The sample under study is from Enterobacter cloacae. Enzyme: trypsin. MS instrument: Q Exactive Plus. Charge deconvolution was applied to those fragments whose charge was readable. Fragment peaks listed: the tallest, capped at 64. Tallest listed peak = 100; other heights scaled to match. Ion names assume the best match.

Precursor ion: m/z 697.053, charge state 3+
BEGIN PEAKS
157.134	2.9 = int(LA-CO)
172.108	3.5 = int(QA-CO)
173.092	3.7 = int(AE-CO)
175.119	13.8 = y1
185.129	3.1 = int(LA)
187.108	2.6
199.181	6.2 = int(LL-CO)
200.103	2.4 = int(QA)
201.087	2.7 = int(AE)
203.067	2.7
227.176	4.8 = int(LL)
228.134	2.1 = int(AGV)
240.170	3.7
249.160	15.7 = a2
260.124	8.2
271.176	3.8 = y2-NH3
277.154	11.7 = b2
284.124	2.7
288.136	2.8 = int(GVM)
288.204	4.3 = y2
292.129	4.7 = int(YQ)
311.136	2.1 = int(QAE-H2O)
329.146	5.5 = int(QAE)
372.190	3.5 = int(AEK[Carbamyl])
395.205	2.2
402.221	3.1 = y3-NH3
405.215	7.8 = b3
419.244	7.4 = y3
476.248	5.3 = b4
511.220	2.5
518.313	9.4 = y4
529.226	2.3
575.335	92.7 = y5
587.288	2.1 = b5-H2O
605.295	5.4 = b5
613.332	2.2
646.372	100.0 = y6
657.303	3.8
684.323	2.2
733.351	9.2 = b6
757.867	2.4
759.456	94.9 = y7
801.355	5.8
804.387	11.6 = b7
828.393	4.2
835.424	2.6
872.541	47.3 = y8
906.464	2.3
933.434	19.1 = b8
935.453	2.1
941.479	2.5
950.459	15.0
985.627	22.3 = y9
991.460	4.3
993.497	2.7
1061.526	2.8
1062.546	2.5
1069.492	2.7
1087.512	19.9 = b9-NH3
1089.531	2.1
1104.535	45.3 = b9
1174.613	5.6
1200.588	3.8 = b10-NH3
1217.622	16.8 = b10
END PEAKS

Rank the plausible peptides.
IYQAEQAEK[Carbamyl]LLLAGVMLR 90%

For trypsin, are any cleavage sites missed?
No, none.

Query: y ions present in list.
y1, y2, y3, y4, y5, y6, y7, y8 and y9.